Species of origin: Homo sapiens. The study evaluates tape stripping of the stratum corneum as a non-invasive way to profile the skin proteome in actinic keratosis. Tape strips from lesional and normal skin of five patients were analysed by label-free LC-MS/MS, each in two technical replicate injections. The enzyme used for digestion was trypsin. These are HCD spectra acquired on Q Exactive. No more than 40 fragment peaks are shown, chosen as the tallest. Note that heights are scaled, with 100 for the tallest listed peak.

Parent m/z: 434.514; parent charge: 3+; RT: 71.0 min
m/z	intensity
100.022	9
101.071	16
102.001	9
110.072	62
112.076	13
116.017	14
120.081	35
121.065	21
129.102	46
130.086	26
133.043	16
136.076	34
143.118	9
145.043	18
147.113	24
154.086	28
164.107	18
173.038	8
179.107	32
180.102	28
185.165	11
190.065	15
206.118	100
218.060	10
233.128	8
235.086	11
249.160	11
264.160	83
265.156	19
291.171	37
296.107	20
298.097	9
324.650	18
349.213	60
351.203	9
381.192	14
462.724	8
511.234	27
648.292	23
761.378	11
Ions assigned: [(147.113, "y1"), (351.203, "y3"), (511.234, "y4"), (648.292, "y5"), (324.650, "y5++"), (761.378, "y6"), (381.192, "y6++"), (462.724, "y7++"), (218.060, "b1"), (129.102, "y1-H2O"), (130.086, "y1-NH3"), (190.065, "a1"), (110.072, "Imm-H"), (120.081, "Imm-F"), (133.043, "Imm-C(cam)"), (136.076, "Imm-Y")]
Best hit: (+57.02)-C(+57.02)C(+57.02)YLHC(+57.02)GFK (0.90)
Monoisotopic mass: 1300.5151 Da
Bond coverage: 7 of 8
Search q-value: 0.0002
Protein match: WAP four-disulfide core domain protein 12 (WFDC12, Q8WWY7)
Location: 61-69
Species: Homo sapiens
Neutral mass: 1300.520 Da